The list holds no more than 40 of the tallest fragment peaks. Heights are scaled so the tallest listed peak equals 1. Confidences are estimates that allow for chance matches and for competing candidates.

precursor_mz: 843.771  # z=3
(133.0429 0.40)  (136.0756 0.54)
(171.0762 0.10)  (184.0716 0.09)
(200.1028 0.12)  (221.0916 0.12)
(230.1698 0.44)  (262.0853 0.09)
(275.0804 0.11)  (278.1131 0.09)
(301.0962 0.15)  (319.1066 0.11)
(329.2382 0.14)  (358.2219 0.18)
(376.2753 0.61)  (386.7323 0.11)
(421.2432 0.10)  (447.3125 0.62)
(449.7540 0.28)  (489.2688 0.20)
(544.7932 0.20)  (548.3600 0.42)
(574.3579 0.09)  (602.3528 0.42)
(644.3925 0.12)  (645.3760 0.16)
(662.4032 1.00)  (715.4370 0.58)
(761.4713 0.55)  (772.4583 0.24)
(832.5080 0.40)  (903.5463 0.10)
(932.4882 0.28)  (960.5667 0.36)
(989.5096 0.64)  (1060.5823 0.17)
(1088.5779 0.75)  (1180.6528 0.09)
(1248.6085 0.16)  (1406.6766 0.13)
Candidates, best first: {"(tmt)-VC(cam)LLGC(cam)GVC(cam)TGYGAAVNTAK(tmt)": "confident, 99%"}
Chemical formula: C102[13C]8H183N27[15N]2O32S3
Monoisotopic mass: 2528.2955 Da
Backbone bonds with an ion: 19 of 19
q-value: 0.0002
Fragment ions: {"y1": 376.2753, "y2": 447.3125, "y3": 548.3600, "y4": 662.4032, "y5": 761.4713, "y6": 832.5080, "y7": 903.5463, "y8": 960.5667, "y10": 1180.6528, "b1": 329.2382, "b2": 489.2688, "b3": 602.3528, "b4": 715.4370, "b5": 772.4583, "b6": 932.4882, "b7": 989.5096, "b8": 1088.5779, "b9": 1248.6085, "b11": 1406.6766, "y4-H2O": 644.3925, "y4-NH3": 645.3760, "a3": 574.3579, "a8": 1060.5823, "int GAA": 200.1028, "int GY": 221.0916, "int C(cam)T": 262.0853, "int GC(cam)G": 275.0804, "int GYG": 278.1131, "int C(cam)TG-H2O": 301.0962, "int C(cam)TG": 319.1066, "imm(C(cam))": 133.0429, "imm(Y)": 136.0756, "whole tag": 230.1698}

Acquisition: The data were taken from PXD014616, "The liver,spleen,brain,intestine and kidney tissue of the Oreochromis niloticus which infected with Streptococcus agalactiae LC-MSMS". The biological source of the sample is Oreochromis niloticus niloticus. Sample conditions: fraction: 10. enzyme=trypsin. The peptide ions were fragmented by HCD; the mass spectrometer was Q Exactive.